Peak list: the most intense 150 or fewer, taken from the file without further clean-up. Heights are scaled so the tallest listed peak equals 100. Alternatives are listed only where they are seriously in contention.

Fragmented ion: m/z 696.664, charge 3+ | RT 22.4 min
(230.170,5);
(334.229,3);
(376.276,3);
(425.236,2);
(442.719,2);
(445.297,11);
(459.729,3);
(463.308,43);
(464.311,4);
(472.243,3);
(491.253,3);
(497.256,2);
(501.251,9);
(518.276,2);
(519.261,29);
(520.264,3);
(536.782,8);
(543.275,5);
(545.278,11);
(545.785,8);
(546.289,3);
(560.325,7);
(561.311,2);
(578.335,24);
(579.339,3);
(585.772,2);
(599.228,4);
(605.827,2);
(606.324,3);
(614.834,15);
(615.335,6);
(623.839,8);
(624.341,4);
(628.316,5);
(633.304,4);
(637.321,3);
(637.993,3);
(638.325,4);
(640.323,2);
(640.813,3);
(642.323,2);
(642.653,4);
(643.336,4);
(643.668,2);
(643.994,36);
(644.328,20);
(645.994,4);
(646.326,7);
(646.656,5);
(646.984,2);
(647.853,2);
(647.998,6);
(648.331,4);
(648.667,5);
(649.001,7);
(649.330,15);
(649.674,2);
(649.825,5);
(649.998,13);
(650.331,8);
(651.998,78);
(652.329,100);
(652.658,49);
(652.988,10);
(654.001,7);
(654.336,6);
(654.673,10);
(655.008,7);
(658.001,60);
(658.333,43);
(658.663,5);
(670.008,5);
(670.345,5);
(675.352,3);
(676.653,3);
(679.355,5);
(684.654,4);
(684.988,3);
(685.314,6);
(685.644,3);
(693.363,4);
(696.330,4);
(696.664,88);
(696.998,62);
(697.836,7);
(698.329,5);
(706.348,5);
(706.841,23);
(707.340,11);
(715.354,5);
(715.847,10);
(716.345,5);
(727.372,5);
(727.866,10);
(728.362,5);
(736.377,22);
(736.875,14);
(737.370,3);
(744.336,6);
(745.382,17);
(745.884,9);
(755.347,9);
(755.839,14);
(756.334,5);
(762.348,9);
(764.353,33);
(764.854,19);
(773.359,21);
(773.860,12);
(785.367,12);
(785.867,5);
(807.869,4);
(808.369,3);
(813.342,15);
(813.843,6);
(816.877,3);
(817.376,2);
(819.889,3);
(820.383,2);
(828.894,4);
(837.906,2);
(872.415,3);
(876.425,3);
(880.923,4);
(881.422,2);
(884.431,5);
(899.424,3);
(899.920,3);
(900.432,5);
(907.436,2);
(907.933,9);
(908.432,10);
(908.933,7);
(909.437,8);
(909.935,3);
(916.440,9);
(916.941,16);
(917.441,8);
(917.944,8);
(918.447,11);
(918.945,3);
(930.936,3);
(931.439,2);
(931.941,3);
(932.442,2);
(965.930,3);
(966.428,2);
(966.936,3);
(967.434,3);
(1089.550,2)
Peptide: [TMT6plex]-SSDNERGPS[Phospho]RDDSK[TMT6plex]
Estimated confidence: 99%
Modified residues: a TMT 6/10/11-plex tag on the N-terminus, phosphorylation on S9 and a TMT 6/10/11-plex tag on K14
Calculated mass: 2086.9686 Da
Intensity explained: 38%
Bonds covered: 9 of 13
Order taken from the database: S1-D3, G7-S9
Ions assigned:
- 376.276: y(1)
- 463.308: y(2)
- 578.335: y(3)
- 693.363: y(4)
- 425.236: y(5)++
- 585.772: y(8)++
- 785.367: y(11)++
- 519.261: b(3)
- 633.304: b(4)
- 762.348: b(5)
- 918.447: b(6)
- 459.729: b(6)++
- 813.342: b(12)++
- 445.297: y(2)-H2O
- 560.325: y(3)-H2O
- 561.311: y(3)-NH3
- 675.352: y(4)-H2O
- 536.782: y(8)-H3PO4++
- 614.834: y(9)-H3PO4++
- 679.355: y(10)-H3PO4++
- 736.377: y(11)-H3PO4++
- 501.251: b(3)-H2O
- 744.336: b(5)-H2O
- 900.432: b(6)-H2O
- 649.330: b(10)-H3PO4++
- 706.841: b(11)-H3PO4++
- 764.353: b(12)-H3PO4++
- 807.869: b(13)-H3PO4++
- 696.664: prec+++
- 230.170: tag ion
- 464.311: y(2) 13C
- 520.264: b(3) 13C
- 579.339: y(3) 13C
- 615.335: y(9)-H3PO4++ 13C
- 649.825: b(10)-H3PO4++ 13C
- 696.998: prec+++ 13C
- 707.340: b(11)-H3PO4++ 13C
- 736.875: y(11)-H3PO4++ 13C
- 764.854: b(12)-H3PO4++ 13C
- 785.867: y(11)++ 13C
- 808.369: b(13)-H3PO4++ 13C
- 813.843: b(12)++ 13C

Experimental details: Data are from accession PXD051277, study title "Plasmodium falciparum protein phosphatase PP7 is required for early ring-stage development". The sample was sourced from Plasmodium falciparum 3D7. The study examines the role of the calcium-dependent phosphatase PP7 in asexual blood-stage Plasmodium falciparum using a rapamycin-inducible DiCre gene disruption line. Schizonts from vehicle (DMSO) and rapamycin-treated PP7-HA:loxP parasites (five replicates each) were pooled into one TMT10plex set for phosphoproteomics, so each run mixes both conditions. Conditions of this sample: strain: 3D7 DiCre PP7-HA:loxP; material: schizonts (saponin-lysed parasite pellet); medium: RPMI 1640 with Albumax II in human erythrocytes; extract: SMOAC phosphopeptide enrichment, basic reversed-phase fractionation; tmt channels: vehicle (DMSO) vs rapamycin-induced PP7 disruption, 5 each; fraction: fraction 4. Protease used: trypsin. Fragmentation: CID; instrument: Orbitrap Eclipse.